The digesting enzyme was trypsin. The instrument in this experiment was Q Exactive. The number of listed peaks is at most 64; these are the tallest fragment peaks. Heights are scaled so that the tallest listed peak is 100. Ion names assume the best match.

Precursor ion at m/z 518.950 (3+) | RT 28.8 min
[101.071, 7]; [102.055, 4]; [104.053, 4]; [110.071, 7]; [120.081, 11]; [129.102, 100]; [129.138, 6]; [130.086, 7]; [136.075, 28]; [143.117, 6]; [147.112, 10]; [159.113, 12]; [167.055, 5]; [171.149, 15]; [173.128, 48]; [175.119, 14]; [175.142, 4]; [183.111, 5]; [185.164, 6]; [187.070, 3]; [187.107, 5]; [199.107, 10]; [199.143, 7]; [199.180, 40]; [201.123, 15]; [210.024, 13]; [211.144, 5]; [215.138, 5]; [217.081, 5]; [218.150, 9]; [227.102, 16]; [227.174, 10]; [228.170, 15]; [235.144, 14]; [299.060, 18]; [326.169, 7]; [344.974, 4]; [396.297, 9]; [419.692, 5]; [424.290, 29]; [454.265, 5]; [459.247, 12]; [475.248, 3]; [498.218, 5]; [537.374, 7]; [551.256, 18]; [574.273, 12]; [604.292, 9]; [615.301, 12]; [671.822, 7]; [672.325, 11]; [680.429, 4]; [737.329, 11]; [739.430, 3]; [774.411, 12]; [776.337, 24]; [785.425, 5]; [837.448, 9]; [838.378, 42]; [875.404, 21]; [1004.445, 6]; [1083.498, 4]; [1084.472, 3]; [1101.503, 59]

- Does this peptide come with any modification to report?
  No, none.

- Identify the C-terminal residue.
  The residue is lysine (K).

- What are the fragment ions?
  y1 = 147.112 | y2 = 218.150 | y4 = 475.248 | y5 = 604.292 | y7 = 776.337 | y8 = 875.404 | y9 = 1004.445 | y10 = 1101.503 | y10++ = 551.256 | y11++ = 615.301 | b2 = 227.174 | b6 = 680.429 | y1-H2O = 129.102 | y1-NH3 = 130.086 | y2-NH3 = 201.123 | y10-H2O = 1083.498 | y10-NH3 = 1084.472 | a2 = 199.180 | int PEV = 326.169 | int VKPE = 454.265 | int PEVGD = 498.218 | Q immonium = 101.071 | E immonium = 102.055

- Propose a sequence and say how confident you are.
    IIVKPEVGDEQEAK - 99%